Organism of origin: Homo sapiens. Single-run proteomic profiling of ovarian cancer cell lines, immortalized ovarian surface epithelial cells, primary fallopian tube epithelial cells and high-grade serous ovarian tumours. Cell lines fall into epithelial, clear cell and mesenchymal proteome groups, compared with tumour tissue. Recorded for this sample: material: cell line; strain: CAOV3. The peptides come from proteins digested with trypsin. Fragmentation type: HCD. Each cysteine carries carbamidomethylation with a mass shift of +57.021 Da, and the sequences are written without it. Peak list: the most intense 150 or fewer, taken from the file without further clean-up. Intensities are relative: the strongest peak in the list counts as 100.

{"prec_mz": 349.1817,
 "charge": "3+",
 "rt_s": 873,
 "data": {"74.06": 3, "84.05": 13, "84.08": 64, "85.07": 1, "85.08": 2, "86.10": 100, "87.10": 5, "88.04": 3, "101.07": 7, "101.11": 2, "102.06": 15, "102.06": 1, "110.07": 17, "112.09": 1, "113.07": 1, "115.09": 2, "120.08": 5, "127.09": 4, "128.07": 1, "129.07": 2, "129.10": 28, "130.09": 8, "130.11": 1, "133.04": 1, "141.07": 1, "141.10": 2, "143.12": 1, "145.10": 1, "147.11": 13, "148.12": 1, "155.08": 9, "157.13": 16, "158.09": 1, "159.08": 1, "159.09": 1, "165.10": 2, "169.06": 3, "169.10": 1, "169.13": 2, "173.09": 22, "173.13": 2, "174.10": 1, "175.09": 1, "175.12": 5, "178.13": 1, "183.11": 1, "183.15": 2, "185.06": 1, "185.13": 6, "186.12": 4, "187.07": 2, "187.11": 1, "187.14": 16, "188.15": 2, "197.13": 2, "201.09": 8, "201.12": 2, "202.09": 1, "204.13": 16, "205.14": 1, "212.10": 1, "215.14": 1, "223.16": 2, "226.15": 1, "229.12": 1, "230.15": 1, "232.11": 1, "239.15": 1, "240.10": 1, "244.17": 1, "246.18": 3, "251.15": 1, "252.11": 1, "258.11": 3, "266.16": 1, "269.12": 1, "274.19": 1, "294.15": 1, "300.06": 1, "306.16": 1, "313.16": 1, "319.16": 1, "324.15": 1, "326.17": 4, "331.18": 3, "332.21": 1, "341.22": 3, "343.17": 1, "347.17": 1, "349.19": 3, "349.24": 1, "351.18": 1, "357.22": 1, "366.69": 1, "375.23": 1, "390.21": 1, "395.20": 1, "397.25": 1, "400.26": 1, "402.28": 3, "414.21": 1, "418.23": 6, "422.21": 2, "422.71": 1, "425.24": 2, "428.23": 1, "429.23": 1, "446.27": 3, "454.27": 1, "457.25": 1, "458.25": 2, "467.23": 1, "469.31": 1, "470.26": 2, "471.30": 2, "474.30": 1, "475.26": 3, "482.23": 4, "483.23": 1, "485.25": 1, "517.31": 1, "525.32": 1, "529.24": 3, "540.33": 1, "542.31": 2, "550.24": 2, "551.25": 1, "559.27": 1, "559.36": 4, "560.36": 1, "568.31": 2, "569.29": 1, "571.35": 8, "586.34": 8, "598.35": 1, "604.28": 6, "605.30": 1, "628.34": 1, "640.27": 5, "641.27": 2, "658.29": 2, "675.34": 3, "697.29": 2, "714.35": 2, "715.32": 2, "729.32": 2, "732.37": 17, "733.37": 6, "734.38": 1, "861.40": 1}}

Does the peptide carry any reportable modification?
Negative.

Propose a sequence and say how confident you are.
  LAEGAERDGK - high, 99%

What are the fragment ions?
[(147.11, "y1"), (74.06, "y1^2"), (204.13, "y2"), (319.16, "y3"), (475.26, "y4"), (675.34, "y6"), (732.37, "y7"), (366.69, "y7^2"), (861.40, "y8"), (185.13, "b2"), (129.10, "y1-H2O"), (130.09, "y1-NH3"), (186.12, "y2-H2O"), (187.11, "y2-NH3"), (457.25, "y4-H2O"), (422.21, "y8-H2O^2"), (157.13, "a2"), (343.17, "precursor-H2O^3"), (240.10, "AEG-H2O internal"), (258.11, "AEG internal"), (414.21, "GAER internal"), (84.05, "imm E-H2O"), (84.08, "imm K-NH3"), (86.10, "imm L/I"), (88.04, "imm D"), (101.11, "imm K"), (102.06, "imm E"), (112.09, "imm R-NH3"), (85.08, "imm K-NH3 isotope"), (87.10, "imm L/I isotope"), (130.11, "y1-H2O isotope"), (148.12, "y1 isotope"), (205.14, "y2 isotope"), (422.71, "y8-H2O^2 isotope"), (733.37, "y7 isotope"), (734.38, "y7 2nd isotope")]

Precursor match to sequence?
Expected m/z 349.1806; deviation +3.1 ppm.